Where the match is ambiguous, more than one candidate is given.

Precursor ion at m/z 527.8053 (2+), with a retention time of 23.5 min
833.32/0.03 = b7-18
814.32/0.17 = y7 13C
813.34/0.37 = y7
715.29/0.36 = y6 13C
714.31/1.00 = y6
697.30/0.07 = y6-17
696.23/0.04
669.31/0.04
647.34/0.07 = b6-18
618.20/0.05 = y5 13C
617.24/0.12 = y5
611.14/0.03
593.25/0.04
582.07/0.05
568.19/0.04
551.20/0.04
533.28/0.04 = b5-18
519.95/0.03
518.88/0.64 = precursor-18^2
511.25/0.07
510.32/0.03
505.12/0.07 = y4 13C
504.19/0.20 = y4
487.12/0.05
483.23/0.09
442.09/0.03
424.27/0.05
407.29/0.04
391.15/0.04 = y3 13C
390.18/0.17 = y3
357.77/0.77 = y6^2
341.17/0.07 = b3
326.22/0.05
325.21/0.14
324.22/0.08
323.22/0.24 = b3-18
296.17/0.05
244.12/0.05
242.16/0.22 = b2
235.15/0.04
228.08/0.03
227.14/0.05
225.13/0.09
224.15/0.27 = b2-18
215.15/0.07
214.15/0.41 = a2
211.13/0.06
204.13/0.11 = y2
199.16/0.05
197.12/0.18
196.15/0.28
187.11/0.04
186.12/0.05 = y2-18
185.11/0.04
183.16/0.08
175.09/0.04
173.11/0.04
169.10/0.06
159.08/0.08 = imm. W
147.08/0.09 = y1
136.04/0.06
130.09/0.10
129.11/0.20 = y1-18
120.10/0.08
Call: QIVPLNWGK, 99%
Formula: C50H79N13O12 | Precursor mass error: -1.0 ppm | Intensity explained: 71% | Cleavages seen: 7 of 8 | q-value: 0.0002 | Protein's organism: Drosophila melanogaster | Neutral mass: 1053.596 Da

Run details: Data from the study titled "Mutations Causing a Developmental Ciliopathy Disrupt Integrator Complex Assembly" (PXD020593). Organisms in this study: Drosophila melanogaster and Homo sapiens. The digesting enzyme was trypsin. These spectra were measured on Orbitrap Fusion. Fragment masses are of low resolution, good to about 0.5 m/z.